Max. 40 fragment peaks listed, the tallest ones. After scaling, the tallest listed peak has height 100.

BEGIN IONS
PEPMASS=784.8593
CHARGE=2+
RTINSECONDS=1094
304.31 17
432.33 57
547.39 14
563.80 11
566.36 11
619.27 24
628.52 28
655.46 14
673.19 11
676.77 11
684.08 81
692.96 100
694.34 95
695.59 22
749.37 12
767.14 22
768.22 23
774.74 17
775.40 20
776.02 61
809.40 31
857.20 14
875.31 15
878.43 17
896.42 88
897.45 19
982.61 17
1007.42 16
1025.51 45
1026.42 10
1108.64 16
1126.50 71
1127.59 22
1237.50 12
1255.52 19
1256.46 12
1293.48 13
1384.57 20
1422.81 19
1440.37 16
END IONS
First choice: AIEETESDFDREK
Confidence: firm, 99%
PTMs: none; Molecular formula: C65H101N17O28; Theoretical neutral mass: 1567.7002 Da; Error: +2.5 ppm; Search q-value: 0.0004; Taxon: Anaerotignum neopropionicum; Measured neutral mass: 1567.704 Da; Order not fixed by the main ion series: E12-K13
Explained peaks: y3 (432.33); y4 (547.39); y5 (694.34); y6 (809.40); y7 (896.42); y8 (1025.51); y9 (1126.50); y9 2+ (563.80); y10 (1255.52); y10 2+ (628.52); y11 (1384.57); y11 2+ (692.96); y12 2+ (749.37); b6 (673.19); b8 (875.31); b11 (1293.48); y7-H2O (878.43); y8-H2O (1007.42); y10-H2O (1237.50); y10-H2O 2+ (619.27); p-H2O 2+ (776.02); y7 iso1 (897.45); y8 iso1 (1026.42); y9 iso1 (1127.59); y10 iso1 (1256.46)

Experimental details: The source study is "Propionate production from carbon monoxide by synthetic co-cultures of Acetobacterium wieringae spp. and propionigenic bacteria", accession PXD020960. The study's record names Acetobacterium wieringae and Anaerotignum neopropionicum DSM 3847. Sample conditions: strain: Acetobacterium wieringae strain JM + Anaerotignum neopropionicum DSM 3847; material: cell pellet; treatment: carbon monoxide with 20 mM acetate; medium: basal medium with 1 mM formate, 0.1 g/L yeast extract, 20 mM acetate, CO/N2/CO2 (50:30:20) headspace; time: day 15; extract: SDS lysate, in-gel trypsin digest; fraction: gel slice 1. The peptides come from proteins digested with trypsin. Spectra were acquired by CID fragmentation; the instrument was LTQ Orbitrap. Low-resolution MS/MS; allow 0.5 m/z on fragment masses.